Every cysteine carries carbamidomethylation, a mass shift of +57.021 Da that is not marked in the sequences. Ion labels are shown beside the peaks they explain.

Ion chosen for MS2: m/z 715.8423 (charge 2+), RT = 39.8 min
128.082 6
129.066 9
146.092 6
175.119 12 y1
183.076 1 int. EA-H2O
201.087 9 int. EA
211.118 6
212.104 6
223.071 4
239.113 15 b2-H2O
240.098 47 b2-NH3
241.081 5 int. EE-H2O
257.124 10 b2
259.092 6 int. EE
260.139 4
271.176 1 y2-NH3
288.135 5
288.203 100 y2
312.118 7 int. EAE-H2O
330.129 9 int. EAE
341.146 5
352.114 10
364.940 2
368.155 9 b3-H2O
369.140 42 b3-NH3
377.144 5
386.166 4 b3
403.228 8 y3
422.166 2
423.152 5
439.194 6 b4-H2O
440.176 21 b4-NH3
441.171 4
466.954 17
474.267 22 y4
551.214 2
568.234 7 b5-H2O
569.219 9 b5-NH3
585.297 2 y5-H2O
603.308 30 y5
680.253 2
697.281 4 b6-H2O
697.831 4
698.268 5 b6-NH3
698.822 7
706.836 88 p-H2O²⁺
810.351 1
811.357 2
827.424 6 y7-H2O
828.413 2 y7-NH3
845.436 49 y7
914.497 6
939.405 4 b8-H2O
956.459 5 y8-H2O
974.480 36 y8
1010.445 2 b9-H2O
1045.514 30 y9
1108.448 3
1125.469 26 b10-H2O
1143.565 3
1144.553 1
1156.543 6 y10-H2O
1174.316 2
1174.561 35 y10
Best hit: QQEAEELEADIR (very high)
Modifications: none
Chemical formula: C58H95N17O25
Theoretical neutral mass: 1429.6685 Da
Error: +1.1 ppm
Backbone bonds with an ion: 9 of 11
Protein's organism: Homo sapiens
Measured neutral mass: 1429.670 Da
Stretches of unproven order: E6-L7

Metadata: Material from Homo sapiens was analysed. Proteolytic enzyme: trypsin. MS/MS fragmentation: HCD.